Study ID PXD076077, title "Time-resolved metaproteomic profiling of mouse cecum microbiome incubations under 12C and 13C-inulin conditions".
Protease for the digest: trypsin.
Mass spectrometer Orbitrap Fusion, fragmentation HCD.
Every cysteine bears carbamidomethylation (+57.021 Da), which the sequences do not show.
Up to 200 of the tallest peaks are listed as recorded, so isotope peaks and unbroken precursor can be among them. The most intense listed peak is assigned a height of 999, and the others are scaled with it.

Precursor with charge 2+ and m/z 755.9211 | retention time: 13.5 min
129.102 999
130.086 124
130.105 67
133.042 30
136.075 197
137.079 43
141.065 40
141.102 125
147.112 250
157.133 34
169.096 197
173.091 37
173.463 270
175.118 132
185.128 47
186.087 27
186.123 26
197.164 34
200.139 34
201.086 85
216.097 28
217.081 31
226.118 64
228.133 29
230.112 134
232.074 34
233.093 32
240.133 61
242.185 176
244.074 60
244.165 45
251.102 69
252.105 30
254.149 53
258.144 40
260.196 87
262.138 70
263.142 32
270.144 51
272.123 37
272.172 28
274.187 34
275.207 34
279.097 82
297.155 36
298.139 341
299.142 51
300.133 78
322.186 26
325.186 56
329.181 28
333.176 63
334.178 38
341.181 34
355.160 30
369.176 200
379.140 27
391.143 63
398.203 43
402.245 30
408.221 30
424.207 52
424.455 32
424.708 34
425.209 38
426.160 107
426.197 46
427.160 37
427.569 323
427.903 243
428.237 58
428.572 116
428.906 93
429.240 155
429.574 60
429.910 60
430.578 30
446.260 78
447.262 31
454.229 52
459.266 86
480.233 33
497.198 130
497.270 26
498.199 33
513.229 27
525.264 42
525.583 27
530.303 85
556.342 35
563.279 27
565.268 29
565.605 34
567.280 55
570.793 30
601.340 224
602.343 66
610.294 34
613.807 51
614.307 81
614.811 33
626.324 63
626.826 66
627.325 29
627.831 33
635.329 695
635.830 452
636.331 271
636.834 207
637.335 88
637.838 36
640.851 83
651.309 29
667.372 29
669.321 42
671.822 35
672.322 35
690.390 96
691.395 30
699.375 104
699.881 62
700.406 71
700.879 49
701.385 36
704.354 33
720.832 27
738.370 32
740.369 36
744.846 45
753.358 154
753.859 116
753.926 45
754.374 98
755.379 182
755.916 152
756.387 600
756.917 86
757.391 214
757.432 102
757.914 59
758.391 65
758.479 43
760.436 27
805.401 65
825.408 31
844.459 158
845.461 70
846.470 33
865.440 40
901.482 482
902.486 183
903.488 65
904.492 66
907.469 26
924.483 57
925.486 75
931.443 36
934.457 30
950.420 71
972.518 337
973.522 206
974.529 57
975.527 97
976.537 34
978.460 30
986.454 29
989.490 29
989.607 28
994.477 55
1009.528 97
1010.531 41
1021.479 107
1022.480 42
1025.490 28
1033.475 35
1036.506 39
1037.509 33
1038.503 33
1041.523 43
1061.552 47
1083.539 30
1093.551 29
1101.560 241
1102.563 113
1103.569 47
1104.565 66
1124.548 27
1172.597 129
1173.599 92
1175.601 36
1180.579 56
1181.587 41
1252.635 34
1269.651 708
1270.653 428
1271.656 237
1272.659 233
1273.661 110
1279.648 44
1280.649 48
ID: LKPAEAGSGVAAGGAVR
Estimated confidence: 99%
Modified residues: none; Molecular formula: C64H111N21O21; Calculated monoisotopic mass: 1509.8263 Da; Mass error: +0.9 ppm; Matched intensity: 42%; Backbone bonds with an ion: 14 of 16; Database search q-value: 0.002; Neutral mass: 1509.828 Da; Cleavage: one end was not made by the enzyme; Stretches of unproven order: S8-G9, G14-A15
Peak annotations: 175.118 [y1 +R] | 274.187 [y2 +V] | 402.245 [y4 +GA] | 459.266 [y5 +G] | 530.303 [y6 +A] | 601.340 [y7 +A] | 700.406 [y8 +V] | 844.459 [y10 +SG] | 901.482 [y11 +G] | 972.518 [y12 +A] | 1101.560 [y13 +E] | 1172.597 [y14 +A] | 1269.651 [y15 +P] | 635.329 [y15^2+] | 699.375 [y16^2+ +K] | 242.185 [b2 +LK] | 667.372 [b7] | 1252.635 [y15-NH3] | 626.324 [y15-H2O^2+] | 755.916 [precursor^2+] | 186.087 [internal AGG] | 216.097 [internal AGS] | 228.133 [internal GVA] | 272.123 [internal AEA] | 298.139 [internal PAE] | 369.176 [internal PAEA] | 426.197 [internal PAEAG] | 513.229 [internal PAEAGS] | 299.142 [internal PAE M+1] | 602.343 [y7 M+1] | 626.826 [y15-H2O^2+ M+1] | 627.325 [y15-H2O^2+ M+2] | 627.831 [y15-H2O^2+ M+3] | 635.830 [y15^2+ M+1] | 636.331 [y15^2+ M+2] | 636.834 [y15^2+ M+3] | 699.881 [y16^2+ M+1] | 845.461 [y10 M+1] | 846.470 [y10 M+2] | 902.486 [y11 M+1] | 903.488 [y11 M+2] | 904.492 [y11 M+3] | 973.522 [y12 M+1] | 974.529 [y12 M+2] | 1102.563 [y13 M+1] | 1103.569 [y13 M+2] | 1173.599 [y14 M+1] | 1270.653 [y15 M+1] | 1271.656 [y15 M+2] | 1272.659 [y15 M+3]